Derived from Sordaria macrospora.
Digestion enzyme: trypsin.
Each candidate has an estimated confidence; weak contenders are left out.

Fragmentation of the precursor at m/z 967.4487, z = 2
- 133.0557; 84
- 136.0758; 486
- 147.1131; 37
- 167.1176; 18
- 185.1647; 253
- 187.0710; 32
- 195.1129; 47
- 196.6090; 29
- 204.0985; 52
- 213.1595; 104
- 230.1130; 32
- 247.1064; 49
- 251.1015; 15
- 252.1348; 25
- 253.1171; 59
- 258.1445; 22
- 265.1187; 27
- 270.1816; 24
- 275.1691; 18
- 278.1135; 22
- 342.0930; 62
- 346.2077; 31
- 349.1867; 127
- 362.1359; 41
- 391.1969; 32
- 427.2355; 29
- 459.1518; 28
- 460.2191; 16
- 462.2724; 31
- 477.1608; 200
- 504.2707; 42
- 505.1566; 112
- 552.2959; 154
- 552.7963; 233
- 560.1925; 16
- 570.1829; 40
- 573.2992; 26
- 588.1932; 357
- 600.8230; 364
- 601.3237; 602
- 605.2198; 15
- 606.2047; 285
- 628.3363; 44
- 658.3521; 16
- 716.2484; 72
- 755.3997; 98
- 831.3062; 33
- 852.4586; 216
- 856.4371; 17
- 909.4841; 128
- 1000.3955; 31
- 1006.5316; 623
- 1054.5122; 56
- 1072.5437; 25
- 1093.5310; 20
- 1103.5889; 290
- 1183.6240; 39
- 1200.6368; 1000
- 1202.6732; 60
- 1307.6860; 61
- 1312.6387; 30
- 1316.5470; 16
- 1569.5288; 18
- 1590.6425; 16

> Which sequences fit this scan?
(pyro)-QDDYTQPPPGPPPSQAQK
Chance of being right: 99%

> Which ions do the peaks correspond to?
147.1131: y1+, 275.1691: y2+, 346.2077: y3+, 658.3521: y6+, 755.3997: y7+, 852.4586: y8+, 909.4841: y9+, 1006.5316: y10+, 1103.5889: y11+, 552.2959: y11++, 1200.6368: y12+, 600.8230: y12++, 342.0930: b3+, 505.1566: b4+, 606.2047: b5+, 258.1445: y2-NH3+, 588.1932: b5-H2O+, 716.2484: b6-H2O+, 477.1608: a4+, 167.1176: internal-PP-CO, 195.1129: internal-PP, 230.1130: internal-TQ, 247.1064: internal-YT-H2O, 252.1348: internal-PPG, 265.1187: internal-YT, 349.1867: internal-PPPG, 136.0758: imm Y

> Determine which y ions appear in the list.
y1, y2, y3, y6, y7, y8, y9, y10, y11 and y12.

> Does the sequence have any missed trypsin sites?
The peptide contains none.

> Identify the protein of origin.
SPRY domain-containing protein (SMACR_00196, A0A8S9A6K9), residues 186 to 203.